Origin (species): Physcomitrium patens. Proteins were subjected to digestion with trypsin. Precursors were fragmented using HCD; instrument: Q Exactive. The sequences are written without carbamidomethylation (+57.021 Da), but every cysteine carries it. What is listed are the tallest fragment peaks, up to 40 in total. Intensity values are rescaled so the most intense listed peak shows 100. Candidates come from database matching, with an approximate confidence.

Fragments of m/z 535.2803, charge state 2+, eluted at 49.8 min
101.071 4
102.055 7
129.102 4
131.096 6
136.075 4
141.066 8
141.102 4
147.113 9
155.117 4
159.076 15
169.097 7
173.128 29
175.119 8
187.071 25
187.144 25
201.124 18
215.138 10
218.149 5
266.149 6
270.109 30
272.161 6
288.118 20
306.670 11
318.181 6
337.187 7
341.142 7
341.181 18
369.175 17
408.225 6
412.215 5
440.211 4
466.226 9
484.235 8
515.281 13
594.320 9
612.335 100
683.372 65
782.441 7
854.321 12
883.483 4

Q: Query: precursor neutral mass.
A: Using (m/z − 1.00728) × 2, the mass is 1068.546 Da.

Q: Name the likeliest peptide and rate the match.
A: GETVAPPAAEK 98%

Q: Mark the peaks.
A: 147.113 [y1+ +K], 515.281 [y5+], 612.335 [y6+ +P], 306.670 [y6++], 683.372 [y7+ +A], 782.441 [y8+ +V], 883.483 [y9+ +T], 187.071 [b2+ +GE], 288.118 [b3+ +T], 129.102 [y1-H2O+], 594.320 [y6-H2O+], 270.109 [b3-H2O+], 369.175 [b4-H2O+], 440.211 [b5-H2O+], 159.076 [a2+], 141.102 [AP-CO internal], 169.097 [AP internal], 173.128 [TV-CO internal], 201.124 [TV internal], 266.149 [APP internal], 272.161 [TVA internal], 337.187 [APPA internal], 466.226 [PPAAE internal], 102.055 [immonium E]